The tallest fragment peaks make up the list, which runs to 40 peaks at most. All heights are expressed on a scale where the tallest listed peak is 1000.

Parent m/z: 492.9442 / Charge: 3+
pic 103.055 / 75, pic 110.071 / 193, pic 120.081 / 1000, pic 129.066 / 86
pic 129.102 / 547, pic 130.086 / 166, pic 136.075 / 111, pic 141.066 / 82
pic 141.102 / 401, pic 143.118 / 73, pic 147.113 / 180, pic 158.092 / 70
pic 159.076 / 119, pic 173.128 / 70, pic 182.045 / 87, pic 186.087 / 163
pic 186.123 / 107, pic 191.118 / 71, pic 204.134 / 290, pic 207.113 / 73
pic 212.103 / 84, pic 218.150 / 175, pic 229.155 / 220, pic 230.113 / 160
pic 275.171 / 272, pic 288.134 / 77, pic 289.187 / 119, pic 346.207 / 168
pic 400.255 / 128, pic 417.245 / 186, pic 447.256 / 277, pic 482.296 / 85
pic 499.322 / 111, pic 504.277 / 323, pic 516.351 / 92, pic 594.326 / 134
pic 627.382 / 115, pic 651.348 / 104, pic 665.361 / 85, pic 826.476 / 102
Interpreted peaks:
Imm-F 120.081
y1-H2O 129.102
y1-NH3 130.086
internal SA-H2O 141.066
b2-H2O²⁺ 141.102
y1 147.113
internal AN-CO 158.092
internal SA 159.076
internal AN 186.087
b1 186.123
internal SAA-H2O 212.103
y2 218.150
internal SAA 230.113
y3 289.187
b3 400.255
y5 447.256
b4-NH3 482.296
b4 499.322
y6 594.326
b5 627.382
y7 665.361
What it could be:
- (cam)-KLTVQANAFSAAAK (confidence 70%)
- K(cam)LTVQANAFSAAAK (confidence 20%)
The peaks do not settle the modification site.
From protein: Large ribosomal subunit protein uL15 (rplO, C7GCY5)

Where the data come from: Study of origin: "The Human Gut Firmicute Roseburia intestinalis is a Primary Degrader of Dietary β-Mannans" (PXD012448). Organism(s): Roseburia intestinalis L1-82. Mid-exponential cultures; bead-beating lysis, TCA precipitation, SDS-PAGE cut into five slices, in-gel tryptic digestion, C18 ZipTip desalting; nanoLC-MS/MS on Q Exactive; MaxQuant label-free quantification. Conditions of this sample: strain: L1-82; genome: PRJNA30005; medium: YCFA with 0.5% acetylated galactoglucomannan; time: mid-exponential phase. Cleavage enzyme: trypsin. The measurements used Q Exactive as the mass spectrometer and HCD for fragmentation.